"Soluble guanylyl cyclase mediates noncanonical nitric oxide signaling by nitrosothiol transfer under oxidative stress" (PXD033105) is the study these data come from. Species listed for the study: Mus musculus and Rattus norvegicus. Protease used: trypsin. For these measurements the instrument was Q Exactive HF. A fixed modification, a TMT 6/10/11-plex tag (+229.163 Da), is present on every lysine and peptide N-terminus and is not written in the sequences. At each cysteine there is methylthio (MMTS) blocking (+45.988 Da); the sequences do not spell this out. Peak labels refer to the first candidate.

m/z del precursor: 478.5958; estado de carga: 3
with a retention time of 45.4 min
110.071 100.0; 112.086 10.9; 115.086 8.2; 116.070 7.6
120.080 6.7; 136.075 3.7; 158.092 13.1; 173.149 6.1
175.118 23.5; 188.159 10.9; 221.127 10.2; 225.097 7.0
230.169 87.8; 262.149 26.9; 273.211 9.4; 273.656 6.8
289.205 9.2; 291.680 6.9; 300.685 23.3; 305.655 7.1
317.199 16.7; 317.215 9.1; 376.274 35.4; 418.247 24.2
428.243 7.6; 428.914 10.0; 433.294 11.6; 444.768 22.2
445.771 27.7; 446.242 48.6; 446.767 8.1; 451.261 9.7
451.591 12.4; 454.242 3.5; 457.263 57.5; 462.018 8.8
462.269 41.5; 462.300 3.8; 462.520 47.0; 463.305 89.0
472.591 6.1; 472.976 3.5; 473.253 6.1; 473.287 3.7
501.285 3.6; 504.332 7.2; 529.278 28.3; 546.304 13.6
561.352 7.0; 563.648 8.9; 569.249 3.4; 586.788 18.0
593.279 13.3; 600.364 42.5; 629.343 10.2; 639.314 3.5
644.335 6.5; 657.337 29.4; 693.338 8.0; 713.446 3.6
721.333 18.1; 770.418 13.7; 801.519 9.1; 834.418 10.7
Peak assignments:
m/z 110.071: immonium H
m/z 463.305: y2+
m/z 230.169: intact tag
m/z 457.263: precursor-CH4SO+++
m/z 446.242: b2+
m/z 600.364: y3+
m/z 376.274: y1+
m/z 657.337: b4-CH4SO+
m/z 529.278: b3-CH4SO+
m/z 418.247: a2+
m/z 300.685: y3++
m/z 721.333: b4+
m/z 317.199: b1+
m/z 770.418: b5-CH4SO+
m/z 593.279: b3+
m/z 834.418: b5+
m/z 289.205: a1+
m/z 693.338: a4+
m/z 291.680: y3-H2O++
m/z 472.591: precursor-H2O+++
m/z 713.446: y4+
Best match: SEM[Oxidation]QIHSK
Chance of being right: 0.99
Competing matches: none in contention
Modifications: oxidation on M3 | Calculated monoisotopic mass: 1432.7750 Da | Precursor mass error: -6.6 ppm | Matched intensity: 58% | Order taken from the database: none